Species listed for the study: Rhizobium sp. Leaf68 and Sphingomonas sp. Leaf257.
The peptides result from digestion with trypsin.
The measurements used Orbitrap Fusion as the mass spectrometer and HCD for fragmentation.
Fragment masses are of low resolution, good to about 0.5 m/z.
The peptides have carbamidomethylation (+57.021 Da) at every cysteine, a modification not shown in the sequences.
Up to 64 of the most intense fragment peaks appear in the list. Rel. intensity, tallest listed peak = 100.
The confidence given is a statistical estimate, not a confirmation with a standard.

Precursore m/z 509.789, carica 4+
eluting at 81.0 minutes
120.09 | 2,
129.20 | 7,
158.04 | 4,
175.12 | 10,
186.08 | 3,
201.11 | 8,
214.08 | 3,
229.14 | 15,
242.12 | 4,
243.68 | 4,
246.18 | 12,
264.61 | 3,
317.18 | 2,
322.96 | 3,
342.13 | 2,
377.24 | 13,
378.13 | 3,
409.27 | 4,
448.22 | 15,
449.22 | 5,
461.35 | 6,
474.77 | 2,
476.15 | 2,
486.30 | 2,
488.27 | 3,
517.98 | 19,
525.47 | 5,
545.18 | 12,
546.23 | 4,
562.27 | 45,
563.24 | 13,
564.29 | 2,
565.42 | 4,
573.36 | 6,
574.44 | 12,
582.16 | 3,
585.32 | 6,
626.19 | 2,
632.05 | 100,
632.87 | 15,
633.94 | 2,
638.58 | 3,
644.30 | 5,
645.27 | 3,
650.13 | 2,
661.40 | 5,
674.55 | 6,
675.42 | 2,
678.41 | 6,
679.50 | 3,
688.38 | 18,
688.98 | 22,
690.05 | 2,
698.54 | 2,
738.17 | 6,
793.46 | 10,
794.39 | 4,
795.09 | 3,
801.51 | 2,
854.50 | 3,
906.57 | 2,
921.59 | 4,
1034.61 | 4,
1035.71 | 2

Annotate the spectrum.
y1 +R = 175.12 | y2 +A = 246.18 | y3 +M = 377.24 | y4 +A = 448.22 | y5 +N = 562.27 | y6 +V = 661.40 | b2 +VE = 229.14 | b3 +I = 342.13 | b5 +KD = 585.32 | b6 +I = 698.54 | b7 +R = 854.50 | b10^2+ +PPV = 574.44 | b11^2+ +D = 632.05 | b12^2+ +I = 688.38 | b14^2+ +VN = 795.09 | y5-NH3 = 545.18 | y6-NH3 = 644.30 | a2 = 201.11 | y3 isotope = 378.13 | y4 isotope = 449.22 | y5-NH3 isotope = 546.23 | y5 isotope = 563.24 | y6-NH3 isotope = 645.27

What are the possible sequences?
VEIKDIRPPVDIVNAMAR (very high, 99%)